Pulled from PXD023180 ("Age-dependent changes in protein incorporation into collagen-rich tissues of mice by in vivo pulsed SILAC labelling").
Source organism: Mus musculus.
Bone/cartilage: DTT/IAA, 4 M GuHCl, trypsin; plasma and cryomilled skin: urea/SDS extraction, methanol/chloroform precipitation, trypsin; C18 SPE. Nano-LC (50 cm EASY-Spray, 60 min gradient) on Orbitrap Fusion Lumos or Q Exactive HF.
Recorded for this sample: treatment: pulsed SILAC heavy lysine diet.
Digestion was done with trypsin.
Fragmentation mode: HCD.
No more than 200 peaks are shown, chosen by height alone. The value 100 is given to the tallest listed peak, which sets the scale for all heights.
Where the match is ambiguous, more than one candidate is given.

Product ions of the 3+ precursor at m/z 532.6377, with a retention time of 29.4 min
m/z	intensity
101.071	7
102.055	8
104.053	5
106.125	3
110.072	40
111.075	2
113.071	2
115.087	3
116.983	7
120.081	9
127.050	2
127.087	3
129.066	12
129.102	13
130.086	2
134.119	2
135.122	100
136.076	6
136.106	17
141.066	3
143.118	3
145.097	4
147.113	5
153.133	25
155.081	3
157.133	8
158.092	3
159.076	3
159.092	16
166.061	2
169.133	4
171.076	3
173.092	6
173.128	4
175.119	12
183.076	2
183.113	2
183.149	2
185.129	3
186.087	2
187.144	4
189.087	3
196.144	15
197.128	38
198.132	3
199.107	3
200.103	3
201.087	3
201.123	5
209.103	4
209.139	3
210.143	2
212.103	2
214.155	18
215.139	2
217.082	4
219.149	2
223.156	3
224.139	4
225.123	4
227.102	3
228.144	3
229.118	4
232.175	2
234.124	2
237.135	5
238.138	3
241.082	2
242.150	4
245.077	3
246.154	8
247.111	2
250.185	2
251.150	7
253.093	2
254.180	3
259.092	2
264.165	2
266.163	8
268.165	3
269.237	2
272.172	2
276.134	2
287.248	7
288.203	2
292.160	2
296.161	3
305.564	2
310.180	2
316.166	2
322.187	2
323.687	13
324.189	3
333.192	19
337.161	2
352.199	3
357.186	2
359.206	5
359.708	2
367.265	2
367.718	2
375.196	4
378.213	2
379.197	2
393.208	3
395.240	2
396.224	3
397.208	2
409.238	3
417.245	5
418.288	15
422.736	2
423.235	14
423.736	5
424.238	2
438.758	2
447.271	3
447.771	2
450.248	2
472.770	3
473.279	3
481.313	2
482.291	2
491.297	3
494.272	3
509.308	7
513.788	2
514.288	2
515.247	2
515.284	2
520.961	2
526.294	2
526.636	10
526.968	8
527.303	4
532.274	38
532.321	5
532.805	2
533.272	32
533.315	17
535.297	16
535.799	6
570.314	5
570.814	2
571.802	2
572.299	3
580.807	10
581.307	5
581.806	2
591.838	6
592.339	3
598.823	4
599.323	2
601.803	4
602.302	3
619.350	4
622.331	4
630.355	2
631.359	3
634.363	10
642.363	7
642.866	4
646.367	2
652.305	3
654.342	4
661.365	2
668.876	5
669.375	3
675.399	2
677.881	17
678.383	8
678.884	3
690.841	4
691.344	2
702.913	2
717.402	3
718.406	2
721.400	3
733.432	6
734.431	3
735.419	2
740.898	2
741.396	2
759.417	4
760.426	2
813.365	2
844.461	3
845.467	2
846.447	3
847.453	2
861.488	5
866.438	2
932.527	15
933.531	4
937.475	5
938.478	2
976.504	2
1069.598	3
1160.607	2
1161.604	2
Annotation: y1-18 135.122, Imm-H 110.072, y1 153.133, a2 214.155, y1-17 136.106, y12(2+) 677.881, y9(2+) 535.297, y3 418.288, y8 932.527, b8-18(2+) 423.235, b6-18(2+) 323.687, p-18(3+) 526.636, b11-18(2+) 580.807, y5 634.363, y12(2+) isotope 678.383, p-18(3+) isotope 526.968, y11(2+) 642.363, a1 101.071, y2 287.248, b5-18 509.308, y6 733.432, y10(2+) 591.838, y9(2+) isotope 535.799, b8-18(2+) isotope 423.736, b11-18(2+) isotope 581.307, y7 861.488, Imm-M 104.053, b7-18(2+) 359.206, y12-18(2+) 668.876, b2-17 225.123, p-18(3+) 2nd isotope 527.303, b2-18 224.139, y8 isotope 933.531, b2 242.150, y11(2+) isotope 642.866, TLH internal 352.199, b8-17 846.447, b3-17 296.161, y7-17 844.461, y6 isotope 734.431, y12(2+) 2nd isotope 678.884, b4-18 396.224, b9-18(2+) 472.770, b6-18(2+) isotope 324.189, b7-18 717.402, y12-18(2+) isotope 669.375, y10(2+) isotope 592.339, b11-18(2+) 2nd isotope 581.806, y2-18 269.237, b8-17 isotope 847.453, y9-18(2+) 526.294, b6-18 646.367, b4-17 397.208, y7-17 isotope 845.467, b11-18 1160.607, y7-17(2+) 422.736, b7 735.419, Imm-H isotope 111.075, LHA internal 322.187, b11-18 isotope 1161.604, b7-18 isotope 718.406, b8-18(2+) 2nd isotope 424.238, HAQ internal 337.161, b7-18(2+) isotope 359.708, LHAQ internal 450.248
Potential peptides: {"QIATLHAQVTDMK[Label:13C(6)]K[Label:13C(6)]": "99%"}
Mods: a heavy SILAC label on K13 and a heavy SILAC label on K14
Formula: C56[13C]12H118N20O21S
Theoretical neutral mass: 1594.8904 Da
Bond coverage: 11 of 13
Protein match: Myosin-9 (Myh9, Q8VDD5)
Species: Mus musculus
Precursor neutral mass: 1594.891 Da
Residues the ladder does not order: Q1-I2, T10-D11